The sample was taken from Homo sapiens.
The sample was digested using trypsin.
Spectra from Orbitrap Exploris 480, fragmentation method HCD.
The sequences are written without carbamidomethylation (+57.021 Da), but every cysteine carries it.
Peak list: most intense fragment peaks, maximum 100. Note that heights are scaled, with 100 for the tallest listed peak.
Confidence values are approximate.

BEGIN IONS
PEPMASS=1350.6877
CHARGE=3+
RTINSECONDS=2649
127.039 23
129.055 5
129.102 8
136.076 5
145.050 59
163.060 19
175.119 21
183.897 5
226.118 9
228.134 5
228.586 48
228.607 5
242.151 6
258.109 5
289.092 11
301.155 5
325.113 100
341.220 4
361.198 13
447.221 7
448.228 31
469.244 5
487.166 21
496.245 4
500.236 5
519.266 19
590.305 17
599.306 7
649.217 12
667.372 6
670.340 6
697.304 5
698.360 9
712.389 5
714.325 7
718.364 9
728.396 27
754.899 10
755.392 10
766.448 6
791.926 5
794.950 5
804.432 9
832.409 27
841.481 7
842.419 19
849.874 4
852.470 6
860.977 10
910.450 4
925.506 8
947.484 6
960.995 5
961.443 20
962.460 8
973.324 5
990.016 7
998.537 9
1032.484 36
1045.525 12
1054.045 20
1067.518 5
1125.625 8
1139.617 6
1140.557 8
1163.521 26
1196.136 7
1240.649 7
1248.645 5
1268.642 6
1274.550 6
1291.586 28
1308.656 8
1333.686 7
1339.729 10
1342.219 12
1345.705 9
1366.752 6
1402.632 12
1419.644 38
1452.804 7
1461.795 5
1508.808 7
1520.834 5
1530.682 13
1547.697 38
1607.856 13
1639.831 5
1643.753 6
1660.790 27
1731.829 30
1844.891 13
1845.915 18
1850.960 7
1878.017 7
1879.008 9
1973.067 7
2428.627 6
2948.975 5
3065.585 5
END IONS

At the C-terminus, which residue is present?
Arginine (R)

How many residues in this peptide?
36 residues.

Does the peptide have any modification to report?
No, there is none to report.

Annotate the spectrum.
y1 at 175.119, y2 at 361.198, y3 at 448.228, y4 at 519.266, y5 at 590.305, y6 at 718.364, y7 at 832.409, y8 at 961.443, y9 at 1032.484, y10 at 1163.521, y11 at 1291.586, y12 at 1419.644, y13 at 1547.697, y14 at 1660.790, y15 at 1731.829, y16 at 1844.891, b5 at 469.244, b7 at 714.325, b8 at 842.419, b10 at 1067.518, b13²⁺ at 698.360, b14 at 1508.808, b14²⁺ at 754.899, b15 at 1607.856, b15²⁺ at 804.432, b16²⁺ at 860.977, b17²⁺ at 925.506, b18²⁺ at 990.016, b19²⁺ at 1054.045, y11-NH3 at 1274.550, y12-NH3 at 1402.632, y13-NH3 at 1530.682, y14-NH3 at 1643.753, b7-NH3 at 697.304, b16-NH3²⁺ at 852.470, b19-NH3²⁺ at 1045.525, int PQ at 226.118, int LN at 228.134, int LQ at 242.151, int EQ at 258.109, int QLV at 341.220, int LEEQ at 500.236

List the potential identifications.
1. SPGLNNMKPQSLQLVLEEQVLALQQQMAENQAASWR [very high]

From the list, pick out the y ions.
y1, y2, y3, y4, y5, y6, y7, y8, y9, y10, y11, y12, y13, y14, y15 and y16.

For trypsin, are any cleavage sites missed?
Missed cleavages: none.